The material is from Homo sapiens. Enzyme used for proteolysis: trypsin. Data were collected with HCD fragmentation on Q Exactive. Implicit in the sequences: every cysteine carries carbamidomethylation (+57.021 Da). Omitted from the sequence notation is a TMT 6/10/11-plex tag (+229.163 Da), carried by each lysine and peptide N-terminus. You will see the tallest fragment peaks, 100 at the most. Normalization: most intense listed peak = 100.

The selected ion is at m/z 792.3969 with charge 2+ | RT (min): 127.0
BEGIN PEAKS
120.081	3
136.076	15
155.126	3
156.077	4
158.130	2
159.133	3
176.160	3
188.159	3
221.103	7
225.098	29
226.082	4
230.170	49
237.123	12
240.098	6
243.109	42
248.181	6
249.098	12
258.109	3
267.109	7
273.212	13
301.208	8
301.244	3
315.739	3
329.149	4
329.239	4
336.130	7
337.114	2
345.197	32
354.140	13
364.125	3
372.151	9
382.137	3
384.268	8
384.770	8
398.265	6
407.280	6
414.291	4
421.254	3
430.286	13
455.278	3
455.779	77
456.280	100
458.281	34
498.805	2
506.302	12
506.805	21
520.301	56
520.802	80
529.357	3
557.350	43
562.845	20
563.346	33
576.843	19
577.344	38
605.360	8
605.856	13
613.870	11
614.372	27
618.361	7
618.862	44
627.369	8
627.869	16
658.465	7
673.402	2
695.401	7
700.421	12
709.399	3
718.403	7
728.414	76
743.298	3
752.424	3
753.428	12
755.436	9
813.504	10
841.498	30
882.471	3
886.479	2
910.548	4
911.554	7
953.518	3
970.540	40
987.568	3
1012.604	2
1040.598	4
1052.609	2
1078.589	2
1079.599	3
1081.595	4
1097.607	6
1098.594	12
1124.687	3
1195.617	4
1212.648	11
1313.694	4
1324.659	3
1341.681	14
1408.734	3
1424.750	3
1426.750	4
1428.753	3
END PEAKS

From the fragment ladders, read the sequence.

A neutral mass of 1582.779 Da follows from the precursor at m/z 792.3969 with charge 2+.

Reading from the C-terminal end, the y series starts at water plus a proton (19.018):
y2 243.109: +224.091 = possibly H + S (order not shown)
y3 372.151: +129.042 = E
y ion 743.298: +371.147 = residues not identified by this step
From: last y ion; to: whole peptide (MH+); difference: 840.49 = residues not identified by this step

b series (read from the N-terminus; start 1.007, a proton):
b1 345.197: +344.190 = D with the terminal +229.16
b2 458.281: +113.084 = L/I
b3 557.350: +99.069 = V
b4 614.372: +57.022 = G
b5 728.414: +114.042 = N
b6 841.498: +113.084 = L/I
b7 970.540: +129.042 = E
b8 1098.594: +128.054 = Q
b9 1212.648: +114.054 = N
b10 1341.681: +129.033 = E
Last b ion to whole peptide (MH+, less water): 224.09 = possibly H + S (order not shown)

So far the sequence reads DLVGNLEQNE[224.091 Da], with masses in place of the unread parts. Mass does not tell L from I, so L stands for either.

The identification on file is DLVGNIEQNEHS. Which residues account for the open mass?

The gap of 224.091 is HS, calculated 224.091.
Peptide mass: 1582.779 Da (calculated).

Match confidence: very strong, 99%
Peaks accounted for: {"243.11": "y2", "372.15": "y3", "743.30": "y6", "345.20": "b1", "458.28": "b2", "557.35": "b3", "614.37": "b4", "728.41": "b5", "841.50": "b6", "970.54": "b7", "1098.59": "b8", "1212.65": "b9", "1341.68": "b10", "225.10": "y2-H2O", "354.14": "y3-H2O", "953.52": "b7-NH3", "1195.62": "b9-NH3", "1324.66": "b10-NH3", "430.29": "a2", "529.36": "a3", "700.42": "a5", "813.50": "a6", "1313.69": "a10", "230.17": "cleaved tag"}